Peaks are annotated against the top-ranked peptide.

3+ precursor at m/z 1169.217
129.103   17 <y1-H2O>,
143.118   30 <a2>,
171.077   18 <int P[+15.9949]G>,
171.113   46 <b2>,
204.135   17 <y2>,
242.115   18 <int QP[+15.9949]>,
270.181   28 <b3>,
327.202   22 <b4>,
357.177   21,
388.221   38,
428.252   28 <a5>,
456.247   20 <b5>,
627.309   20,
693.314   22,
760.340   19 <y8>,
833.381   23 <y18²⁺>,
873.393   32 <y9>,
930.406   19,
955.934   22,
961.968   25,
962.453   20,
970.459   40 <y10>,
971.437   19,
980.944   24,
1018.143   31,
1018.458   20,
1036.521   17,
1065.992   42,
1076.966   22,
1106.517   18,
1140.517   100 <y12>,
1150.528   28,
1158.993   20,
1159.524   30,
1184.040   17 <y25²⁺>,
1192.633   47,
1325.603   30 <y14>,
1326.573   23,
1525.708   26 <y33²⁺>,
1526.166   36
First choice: GLVGEP[+15.9949]GP[+15.9949]AGSKGESGNKGEP[+15.9949]GAVGQP[+15.9949]GPP[+15.9949]GPSGEEGK (0.30); or none of these (0.70)

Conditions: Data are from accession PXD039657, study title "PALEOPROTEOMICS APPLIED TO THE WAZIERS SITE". The sample: material: ancient bone (Pleistocene); extract: eFASP tryptic digest. Protein cleavage by trypsin. The measurements were made on Q Exactive Plus.